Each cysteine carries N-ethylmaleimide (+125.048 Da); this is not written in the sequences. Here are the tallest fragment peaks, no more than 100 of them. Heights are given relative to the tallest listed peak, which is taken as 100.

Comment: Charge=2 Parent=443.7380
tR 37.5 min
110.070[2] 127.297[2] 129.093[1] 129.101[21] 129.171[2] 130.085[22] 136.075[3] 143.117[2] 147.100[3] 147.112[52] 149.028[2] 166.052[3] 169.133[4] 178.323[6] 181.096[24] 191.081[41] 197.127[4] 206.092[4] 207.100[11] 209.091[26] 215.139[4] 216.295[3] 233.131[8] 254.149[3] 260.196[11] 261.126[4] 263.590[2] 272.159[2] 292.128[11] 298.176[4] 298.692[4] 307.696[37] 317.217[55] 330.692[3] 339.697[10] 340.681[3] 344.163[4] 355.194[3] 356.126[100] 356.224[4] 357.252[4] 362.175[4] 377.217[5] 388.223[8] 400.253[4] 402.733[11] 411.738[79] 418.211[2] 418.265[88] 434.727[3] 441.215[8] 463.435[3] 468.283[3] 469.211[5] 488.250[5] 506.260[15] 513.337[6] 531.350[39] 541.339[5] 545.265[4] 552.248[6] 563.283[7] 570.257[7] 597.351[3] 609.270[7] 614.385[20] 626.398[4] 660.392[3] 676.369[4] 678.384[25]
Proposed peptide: [-18.0106]-EPM[+15.9949]LTGLK
Reliability: 90%
Modified residues: cyclisation to pyroglutamate on the N-terminus and oxidation on M3 | Calculated monoisotopic mass: 885.4630 Da | Backbone bonds with an ion: 7 of 7 | Neutral mass: 885.461 Da | Order not shown by the fragments: none
Assigned peaks:
mz,ion
356.126,b(3)
418.265,y(4)
411.738,precursor-CH4SO 2+
317.217,y(3)
147.112,y(1)
191.081,b(2)-H2O
531.350,y(5)
307.696,y(6)-CH4SO 2+
209.091,b(2)
678.384,y(6)
181.096,a(2)
130.085,y(1)-NH3
129.101,y(1)-H2O
614.385,y(6)-CH4SO
506.260,b(5)-CH4SO
260.196,y(2)
292.128,b(3)-CH4SO
339.697,y(6) 2+
441.215,a(4)
233.131,M[+15.9949]L-CO internal
388.223,y(7) 2+
563.283,b(6)-CH4SO
609.270,b(6)-H2O
570.257,b(5)
552.248,b(5)-H2O
513.337,y(5)-H2O
469.211,b(4)
261.126,M[+15.9949]L internal
215.139,LT internal
356.224,y(7)-CH4SO 2+
197.127,LT-H2O internal
344.163,M[+15.9949]LT-H2O internal
362.175,M[+15.9949]LT internal
676.369,b(7)-CH4SO
400.253,y(4)-H2O
330.692,y(6)-H2O 2+
434.727,precursor-H2O 2+
254.149,LTG-H2O internal
272.159,LTG internal

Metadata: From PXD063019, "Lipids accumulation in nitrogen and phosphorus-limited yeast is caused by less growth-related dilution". The study covers Yarrowia lipolytica and Rhodotorula toruloides. Conditions of this sample: strain: IFO0880; material: cells; method: label-free data-dependent acquisition, Orbitrap Fusion Lumos. Protease used: trypsin. Fragmentation was carried out by HCD.